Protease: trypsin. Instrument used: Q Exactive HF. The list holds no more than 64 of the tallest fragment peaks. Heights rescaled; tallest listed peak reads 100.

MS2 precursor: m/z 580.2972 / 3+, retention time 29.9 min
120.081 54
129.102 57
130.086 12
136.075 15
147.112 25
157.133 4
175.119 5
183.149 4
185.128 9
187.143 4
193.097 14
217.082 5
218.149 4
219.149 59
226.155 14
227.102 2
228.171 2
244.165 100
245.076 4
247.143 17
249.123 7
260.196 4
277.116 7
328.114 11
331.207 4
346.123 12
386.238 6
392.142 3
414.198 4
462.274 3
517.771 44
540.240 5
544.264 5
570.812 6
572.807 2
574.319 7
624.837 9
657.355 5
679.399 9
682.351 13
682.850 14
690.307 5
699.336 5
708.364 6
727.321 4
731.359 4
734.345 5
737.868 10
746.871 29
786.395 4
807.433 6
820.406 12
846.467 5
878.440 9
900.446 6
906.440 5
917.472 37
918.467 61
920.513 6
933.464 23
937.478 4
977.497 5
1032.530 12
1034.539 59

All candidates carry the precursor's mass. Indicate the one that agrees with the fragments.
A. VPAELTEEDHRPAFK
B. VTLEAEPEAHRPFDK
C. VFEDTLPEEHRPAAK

Best fit: C
Match counts for b and y ions: 3 for A, 2 for B and 13 for C.

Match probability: 99%
Fragment annotation: 120.08 = Imm-F | 129.10 = y1-H2O | 130.09 = y1-NH3 | 147.11 = y1 | 217.08 = int(DT) | 218.15 = y2 | 219.15 = a2 | 227.10 = int(PE) | 245.08 = int(ED) | 247.14 = b2 | 249.12 = int(FE-CO) | 277.12 = int(FE) | 328.11 = int(EDT-H2O) | 346.12 = int(EDT) | 386.24 = y4 | 392.14 = int(FED) | 517.77 = y9(2+) | 574.32 = y10(2+) | 624.84 = y11(2+) | 679.40 = y6 | 682.35 = y12(2+) | 682.85 = y12(2+) isotope | 737.87 = y13-H2O(2+) | 746.87 = y13(2+) | 820.41 = y14(2+) | 937.48 = y8 | 1034.54 = y9